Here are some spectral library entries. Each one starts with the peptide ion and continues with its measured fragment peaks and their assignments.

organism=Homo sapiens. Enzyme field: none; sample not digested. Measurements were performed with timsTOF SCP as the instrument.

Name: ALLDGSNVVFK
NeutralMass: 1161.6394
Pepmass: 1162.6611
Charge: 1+
m/z;rel. int.;label
235.1260;9;
313.3070;9;
342.2090;12;int(LLD)
355.1760;16;
358.1450;8;
374.1310;19;int(DGSN)
394.2520;12;
397.2030;9;
402.1230;8;
414.1790;7;
422.2510;9;
440.2200;8;
445.1730;9;
452.2520;9;b5-H2O
454.2710;8;
455.1780;11;
457.2400;17;
473.2070;17;
474.2020;8;
477.2100;8;
484.1740;8;
492.3200;12;y4
499.2580;8;
526.2250;11;
551.3190;12;
557.2830;17;b6
568.3760;10;
570.2900;8;
573.2970;10;
585.3130;9;
586.2850;16;
588.2820;8;
605.3160;10;
622.2770;8;
626.3200;27;
635.3120;12;
638.3540;11;
643.3350;7;a7
652.3270;8;
655.3190;9;
657.3220;8;
671.3400;28;b7
693.3830;11;y6
718.2950;10;
725.3850;13;
739.3650;16;
742.4190;23;a8
750.4170;54;y7
751.4110;9;y7 isotope
753.4000;18;b8-NH3
770.4080;100;b8
790.3740;10;
842.4680;15;
851.4620;10;b9-H2O
866.4350;13;
869.4820;20;b9
916.4780;10;
960.4950;8;
980.5540;16;
1049.4380;9;
1091.6210;8;y10
1135.5100;13;
1144.6520;8;precursor-H2O
1218.6810;17;
//
Reliability: near certain